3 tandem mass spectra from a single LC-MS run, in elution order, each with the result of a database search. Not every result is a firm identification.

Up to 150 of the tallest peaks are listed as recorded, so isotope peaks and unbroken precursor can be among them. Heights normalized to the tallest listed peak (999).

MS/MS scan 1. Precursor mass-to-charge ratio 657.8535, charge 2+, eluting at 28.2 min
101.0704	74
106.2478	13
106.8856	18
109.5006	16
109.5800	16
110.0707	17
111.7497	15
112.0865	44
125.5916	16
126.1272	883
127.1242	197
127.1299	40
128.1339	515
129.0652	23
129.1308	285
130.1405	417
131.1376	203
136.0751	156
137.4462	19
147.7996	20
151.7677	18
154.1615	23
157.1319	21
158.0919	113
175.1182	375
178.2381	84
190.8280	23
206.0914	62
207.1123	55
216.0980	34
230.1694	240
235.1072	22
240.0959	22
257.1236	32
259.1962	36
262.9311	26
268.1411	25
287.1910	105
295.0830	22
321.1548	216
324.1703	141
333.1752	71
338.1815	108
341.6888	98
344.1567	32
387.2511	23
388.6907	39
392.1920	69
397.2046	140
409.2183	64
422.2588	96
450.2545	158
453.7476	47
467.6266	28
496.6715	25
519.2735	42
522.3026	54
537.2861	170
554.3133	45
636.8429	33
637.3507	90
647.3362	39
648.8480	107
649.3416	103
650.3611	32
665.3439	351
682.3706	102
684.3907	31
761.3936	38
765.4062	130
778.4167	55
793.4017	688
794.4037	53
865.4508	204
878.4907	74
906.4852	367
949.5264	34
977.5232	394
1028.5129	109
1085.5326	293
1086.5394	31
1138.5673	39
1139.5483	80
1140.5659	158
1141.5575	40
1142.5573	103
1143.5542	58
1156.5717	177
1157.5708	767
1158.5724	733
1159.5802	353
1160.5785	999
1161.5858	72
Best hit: unknown

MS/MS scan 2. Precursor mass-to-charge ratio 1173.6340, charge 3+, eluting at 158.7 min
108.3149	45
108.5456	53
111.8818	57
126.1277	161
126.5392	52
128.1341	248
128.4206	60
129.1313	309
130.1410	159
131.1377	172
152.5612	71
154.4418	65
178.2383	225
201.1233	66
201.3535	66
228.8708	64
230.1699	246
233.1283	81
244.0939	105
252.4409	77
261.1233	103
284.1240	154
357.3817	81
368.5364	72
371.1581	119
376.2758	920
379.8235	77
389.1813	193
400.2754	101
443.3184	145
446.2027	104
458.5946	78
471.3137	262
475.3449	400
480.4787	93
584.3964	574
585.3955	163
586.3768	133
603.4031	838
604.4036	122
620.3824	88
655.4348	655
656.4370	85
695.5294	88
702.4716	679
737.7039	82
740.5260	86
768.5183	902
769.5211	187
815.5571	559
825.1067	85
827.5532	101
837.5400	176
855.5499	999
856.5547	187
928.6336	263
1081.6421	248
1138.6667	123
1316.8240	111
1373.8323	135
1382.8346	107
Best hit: none found
Some peaks fit a peptide that may have been co-isolated: (tmt)-LGALALSPEGSTSLDQDMEGPYQLLVQVK(tmt) (3+), giving y1 376.28, b2 400.28, b3 471.31, y2 475.34, b4 584.40, y3 603.40, b5 655.43, y4 702.47, b6 768.52, y5 815.56, b7 855.55, y6 928.63, b9 1081.64, b10 1138.67, y10 1373.83

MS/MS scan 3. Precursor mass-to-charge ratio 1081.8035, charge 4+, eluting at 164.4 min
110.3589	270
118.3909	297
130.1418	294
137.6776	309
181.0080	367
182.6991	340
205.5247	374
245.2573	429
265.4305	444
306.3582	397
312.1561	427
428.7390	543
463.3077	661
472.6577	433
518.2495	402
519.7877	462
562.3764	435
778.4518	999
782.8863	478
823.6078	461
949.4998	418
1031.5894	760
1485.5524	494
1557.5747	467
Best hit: not identified

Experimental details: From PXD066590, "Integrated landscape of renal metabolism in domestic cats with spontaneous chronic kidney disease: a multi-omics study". Sample source (organism): Felis catus. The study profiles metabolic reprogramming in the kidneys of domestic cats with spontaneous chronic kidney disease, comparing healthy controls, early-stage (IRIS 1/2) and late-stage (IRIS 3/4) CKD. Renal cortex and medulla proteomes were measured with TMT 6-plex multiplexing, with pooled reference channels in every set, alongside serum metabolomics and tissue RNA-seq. The protease used was trypsin. Tandem mass spectra were obtained on Orbitrap Fusion Lumos.